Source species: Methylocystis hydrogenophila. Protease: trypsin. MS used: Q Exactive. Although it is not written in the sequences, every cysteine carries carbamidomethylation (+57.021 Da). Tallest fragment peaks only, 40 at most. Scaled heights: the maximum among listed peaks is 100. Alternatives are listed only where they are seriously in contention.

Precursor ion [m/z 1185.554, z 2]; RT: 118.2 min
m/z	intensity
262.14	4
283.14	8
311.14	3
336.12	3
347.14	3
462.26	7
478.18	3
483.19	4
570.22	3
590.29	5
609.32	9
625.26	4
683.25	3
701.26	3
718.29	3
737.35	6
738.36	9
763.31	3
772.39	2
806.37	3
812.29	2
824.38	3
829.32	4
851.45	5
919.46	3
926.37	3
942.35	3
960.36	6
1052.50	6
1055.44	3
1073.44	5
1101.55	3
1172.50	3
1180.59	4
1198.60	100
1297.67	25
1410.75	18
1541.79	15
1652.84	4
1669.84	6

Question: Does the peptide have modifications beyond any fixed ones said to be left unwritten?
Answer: No, nothing to report.

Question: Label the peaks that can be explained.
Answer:
262.14 → y2 +DK
462.26 → y4 +SI
609.32 → y5 +F
738.36 → y6 +E
851.45 → y7 +L
1101.55 → y9 +SY
1198.60 → y10 +P
1297.67 → y11 +V
1410.75 → y12 +L
1541.79 → y13 +M
1669.84 → y14 +Q
311.14 → b2 +FY
483.19 → b4 +GD
570.22 → b5 +S
701.26 → b6 +M
829.32 → b7 +Q
960.36 → b8 +M
1073.44 → b9 +L
1172.50 → b10 +V
1180.59 → y10-H2O
1652.84 → y14-NH3
683.25 → b6-H2O
812.29 → b7-NH3
942.35 → b8-H2O
1055.44 → b9-H2O
283.14 → a2
336.12 → int. YGD
347.14 → int. SMQ
478.18 → int. SMQM
737.35 → int. PSYLEF

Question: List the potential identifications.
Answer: FYGDSMQMLVPSYLEFSIDK
Reliability: 99%

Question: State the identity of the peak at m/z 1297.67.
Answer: m/z 1297.67, ion y11, the last 11 residues (VPSYLEFSIDK), charge 1+.

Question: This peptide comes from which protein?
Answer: Polyhydroxyalkanoate synthesis repressor PhaR (LMG27198_11210, A0A9W6GSC4, Methylocystis echinoides), residues 85 to 104 (not unique: other genes encoding it, 1).

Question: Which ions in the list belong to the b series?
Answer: b2, b4, b5, b6, b7, b8, b9 and b10.